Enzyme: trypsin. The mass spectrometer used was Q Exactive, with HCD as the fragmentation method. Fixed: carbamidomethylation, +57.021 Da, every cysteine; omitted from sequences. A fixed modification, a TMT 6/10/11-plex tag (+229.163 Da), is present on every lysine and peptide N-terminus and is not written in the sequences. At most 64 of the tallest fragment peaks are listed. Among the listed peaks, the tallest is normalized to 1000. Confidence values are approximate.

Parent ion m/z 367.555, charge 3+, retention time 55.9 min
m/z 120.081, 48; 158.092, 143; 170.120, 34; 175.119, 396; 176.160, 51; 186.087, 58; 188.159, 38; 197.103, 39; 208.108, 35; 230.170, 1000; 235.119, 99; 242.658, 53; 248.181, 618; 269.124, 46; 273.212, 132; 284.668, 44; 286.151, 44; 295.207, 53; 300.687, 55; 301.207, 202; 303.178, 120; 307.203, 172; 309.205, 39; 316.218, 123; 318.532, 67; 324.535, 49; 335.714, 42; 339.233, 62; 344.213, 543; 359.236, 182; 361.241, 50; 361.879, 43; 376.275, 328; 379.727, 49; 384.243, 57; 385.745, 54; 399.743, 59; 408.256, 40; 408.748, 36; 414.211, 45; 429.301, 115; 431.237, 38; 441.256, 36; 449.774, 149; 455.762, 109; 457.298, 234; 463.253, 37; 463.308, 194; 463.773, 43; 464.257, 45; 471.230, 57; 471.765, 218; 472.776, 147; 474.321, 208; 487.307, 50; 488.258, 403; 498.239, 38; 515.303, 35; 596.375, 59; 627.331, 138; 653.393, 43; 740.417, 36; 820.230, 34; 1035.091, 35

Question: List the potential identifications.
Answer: NLRGQQR [high, 99%]

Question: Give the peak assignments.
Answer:
| m/z | ion |
|---|---|
| 230.170 | intact tag |
| 344.213 | b1 |
| 488.258 | y4 |
| 175.119 | y1 |
| 457.298 | b2 |
| 307.203 | b3^2+ |
| 158.092 | y1-17 |
| 627.331 | y5-17 |
| 316.218 | a1 |
| 303.178 | y2 |
| 429.301 | a2 |
| 596.375 | b3-17 |
| 399.743 | b5^2+ |
| 471.230 | y4-17 |
| 414.211 | y3-17 |
| 286.151 | y2-17 |
| 463.773 | b6^2+ |
| 653.393 | b4-17 |
| 361.879 | p-17^3+ |
| 335.714 | b4^2+ |
| 431.237 | y3 |
| 740.417 | y6-17 |

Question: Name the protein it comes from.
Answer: Beta-catenin-like protein 1 (CTNNBL1, Q8WYA6), residues 417 to 423.